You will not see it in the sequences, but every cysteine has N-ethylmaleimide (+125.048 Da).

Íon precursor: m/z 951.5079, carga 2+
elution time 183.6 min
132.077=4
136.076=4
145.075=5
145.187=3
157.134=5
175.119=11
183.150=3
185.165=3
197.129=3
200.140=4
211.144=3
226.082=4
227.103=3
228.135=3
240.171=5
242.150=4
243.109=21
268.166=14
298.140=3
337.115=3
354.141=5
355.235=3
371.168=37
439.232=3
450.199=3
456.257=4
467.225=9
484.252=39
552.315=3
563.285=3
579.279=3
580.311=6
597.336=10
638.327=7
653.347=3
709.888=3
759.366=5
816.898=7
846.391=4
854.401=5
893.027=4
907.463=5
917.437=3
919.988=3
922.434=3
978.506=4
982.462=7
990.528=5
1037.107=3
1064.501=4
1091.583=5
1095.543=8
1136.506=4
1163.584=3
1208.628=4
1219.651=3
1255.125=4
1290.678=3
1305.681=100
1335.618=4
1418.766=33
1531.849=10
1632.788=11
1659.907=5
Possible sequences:
1. NQQILPILQTDTFNTR: high
Chemical formula: C83H136N24O27; Calculated mass: 1901.0007 Da; Precursor mass error: +0.3 ppm; Bonds covered: 10 of 15; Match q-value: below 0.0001; Protein: Lipid scramblase CLPTM1L (Dmel\CG4332, Q9VYG3); Taxon: Drosophila melanogaster; Observed mass: 1901.001 Da
Peak annotations: 175.119 -> y1 | 183.150 -> internal-LP-CO | 211.144 -> internal-LP | 226.082 -> b2-NH3 | 242.150 -> internal-QI | 243.109 -> b2 | 354.141 -> b3-NH3 | 355.235 -> internal-QIL | 371.168 -> b3 | 456.257 -> a4 | 467.225 -> b4-NH3 | 484.252 -> b4 | 580.311 -> b5-NH3 | 597.336 -> b5 | 638.327 -> y5 | 653.347 -> y11^2+ | 709.888 -> y12^2+ | 854.401 -> y7 | 982.462 -> y8 | 1095.543 -> y9 | 1208.628 -> y10 | 1305.681 -> y11 | 1418.766 -> y12 | 1531.849 -> y13 | 1659.907 -> y14

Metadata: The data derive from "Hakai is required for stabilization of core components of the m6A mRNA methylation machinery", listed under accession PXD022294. The sample was obtained from Drosophila melanogaster. The digest was prepared with trypsin. MS2 spectra: HCD, acquired on Q Exactive Plus.